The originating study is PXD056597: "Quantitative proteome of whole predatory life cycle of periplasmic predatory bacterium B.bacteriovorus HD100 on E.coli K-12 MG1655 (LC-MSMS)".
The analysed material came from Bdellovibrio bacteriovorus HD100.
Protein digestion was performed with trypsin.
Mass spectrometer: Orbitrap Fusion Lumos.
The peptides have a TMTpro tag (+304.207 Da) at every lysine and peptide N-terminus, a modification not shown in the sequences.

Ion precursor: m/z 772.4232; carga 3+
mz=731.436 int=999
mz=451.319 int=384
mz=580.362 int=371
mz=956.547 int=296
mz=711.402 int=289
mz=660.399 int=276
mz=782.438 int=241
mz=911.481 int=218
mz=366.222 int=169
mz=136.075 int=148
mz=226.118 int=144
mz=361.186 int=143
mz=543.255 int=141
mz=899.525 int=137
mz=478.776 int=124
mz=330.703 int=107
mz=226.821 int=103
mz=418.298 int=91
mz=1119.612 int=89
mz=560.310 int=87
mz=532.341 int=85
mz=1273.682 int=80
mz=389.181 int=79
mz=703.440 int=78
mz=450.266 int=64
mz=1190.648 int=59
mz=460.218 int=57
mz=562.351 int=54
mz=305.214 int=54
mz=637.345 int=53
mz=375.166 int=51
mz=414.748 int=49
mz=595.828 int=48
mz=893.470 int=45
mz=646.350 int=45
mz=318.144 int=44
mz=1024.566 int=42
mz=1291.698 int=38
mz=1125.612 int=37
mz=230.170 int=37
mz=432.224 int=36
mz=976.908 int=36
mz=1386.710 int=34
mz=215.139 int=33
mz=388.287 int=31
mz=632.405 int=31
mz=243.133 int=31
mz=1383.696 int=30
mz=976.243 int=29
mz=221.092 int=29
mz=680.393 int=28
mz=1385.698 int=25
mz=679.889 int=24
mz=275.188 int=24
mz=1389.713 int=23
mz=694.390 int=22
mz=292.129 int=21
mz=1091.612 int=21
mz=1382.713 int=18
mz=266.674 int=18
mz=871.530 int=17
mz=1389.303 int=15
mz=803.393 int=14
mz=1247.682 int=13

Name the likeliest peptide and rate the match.
LNQAPAGYATIEAMEK
Estimated probability: 99%

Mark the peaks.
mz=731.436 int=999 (b4)
mz=451.319 int=384 (y1)
mz=580.362 int=371 (y2)
mz=956.547 int=296 (b7)
mz=711.402 int=289 (y3)
mz=660.399 int=276 (b3)
mz=782.438 int=241 (y4)
mz=911.481 int=218 (y5)
mz=366.222 int=169 (none)
mz=136.075 int=148 (Y immonium)
mz=226.118 int=144 (int(PAG))
mz=361.186 int=143 (none)
mz=543.255 int=141 (none)
mz=899.525 int=137 (b6)
mz=478.776 int=124 (none)
mz=330.703 int=107 (none)
mz=226.821 int=103 (none)
mz=418.298 int=91 (b1)
mz=1119.612 int=89 (b8)
mz=560.310 int=87 (none)
mz=532.341 int=85 (b2)
mz=1273.682 int=80 (b10-H2O)
mz=389.181 int=79 (int(PAGY))
mz=703.440 int=78 (a4)
mz=450.266 int=64 (none)
mz=1190.648 int=59 (b9)
mz=460.218 int=57 (int(PAGYA))
mz=562.351 int=54 (y2-H2O)
mz=305.214 int=54 (cleaved tag)
mz=637.345 int=53 (none)
mz=375.166 int=51 (none)
mz=414.748 int=49 (none)
mz=595.828 int=48 (none)
mz=893.470 int=45 (y5-H2O)
mz=646.350 int=45 (none)
mz=318.144 int=44 (none)
mz=1024.566 int=42 (y6)
mz=1291.698 int=38 (b10)
mz=1125.612 int=37 (y7)
mz=230.170 int=37 (none)
mz=432.224 int=36 (none)
mz=976.908 int=36 (none)
mz=1386.710 int=34 (none)
mz=215.139 int=33 (int(TI))
mz=388.287 int=31 (none)
mz=632.405 int=31 (a3)
mz=243.133 int=31 (int(IE))
mz=1383.696 int=30 (none)
mz=976.243 int=29 (none)
mz=221.092 int=29 (int(GY))
mz=680.393 int=28 (none)
mz=1385.698 int=25 (none)
mz=679.889 int=24 (none)
mz=275.188 int=24 (none)
mz=1389.713 int=23 (none)
mz=694.390 int=22 (none)
mz=292.129 int=21 (int(AGY))
mz=1091.612 int=21 (a8)
mz=1382.713 int=18 (none)
mz=266.674 int=18 (none)
mz=871.530 int=17 (a6)
mz=1389.303 int=15 (none)
mz=803.393 int=14 (none)
mz=1247.682 int=13 (none)

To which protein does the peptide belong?
Thiol:disulfide interchange protein tlpA (resA, Q6MJ38), residues 37 to 52.

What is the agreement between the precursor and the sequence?
Calculation gives m/z 772.4235, hence an error of -0.5 ppm.

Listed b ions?
b1, b2, b3, b4, b6, b7, b8, b9 and b10.